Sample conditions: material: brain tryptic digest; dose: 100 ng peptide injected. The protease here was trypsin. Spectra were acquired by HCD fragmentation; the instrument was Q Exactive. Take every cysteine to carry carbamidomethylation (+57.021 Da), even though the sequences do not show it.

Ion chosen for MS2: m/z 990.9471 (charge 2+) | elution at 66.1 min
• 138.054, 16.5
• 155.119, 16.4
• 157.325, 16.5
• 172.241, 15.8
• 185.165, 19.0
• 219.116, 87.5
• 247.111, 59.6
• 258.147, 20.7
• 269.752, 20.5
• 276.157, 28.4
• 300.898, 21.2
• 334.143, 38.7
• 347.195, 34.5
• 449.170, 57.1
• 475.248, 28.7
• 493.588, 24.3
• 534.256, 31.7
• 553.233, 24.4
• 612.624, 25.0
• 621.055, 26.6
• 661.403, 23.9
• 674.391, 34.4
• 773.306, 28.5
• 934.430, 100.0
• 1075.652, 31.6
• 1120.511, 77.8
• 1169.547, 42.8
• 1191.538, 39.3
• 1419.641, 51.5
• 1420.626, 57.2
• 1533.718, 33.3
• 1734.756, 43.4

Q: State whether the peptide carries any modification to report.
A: Yes, it carries oxidation on M1.

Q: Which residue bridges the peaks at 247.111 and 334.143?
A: A residue mass of 87.032, that of serine (S), matches the observed gap of 87.032.

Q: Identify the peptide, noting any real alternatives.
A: M[+15.9949]VSDINNAWGCLEQAEK (99%)

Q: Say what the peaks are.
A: y2 at 276.157, y3 at 347.195, y4 at 475.248, y8 at 934.430, y9 at 1120.511, y10 at 1191.538, y12 at 1419.641, y15 at 1734.756, b2 at 247.111, b3 at 334.143, b4 at 449.170, y2-18 at 258.147, b7-17 at 773.306, a2 at 219.116

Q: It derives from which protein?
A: Alpha-actinin-1 (Actn1, Q7TPR4), residues 360 to 376.

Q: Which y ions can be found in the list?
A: y2, y3, y4, y8, y9, y10, y12 and y15.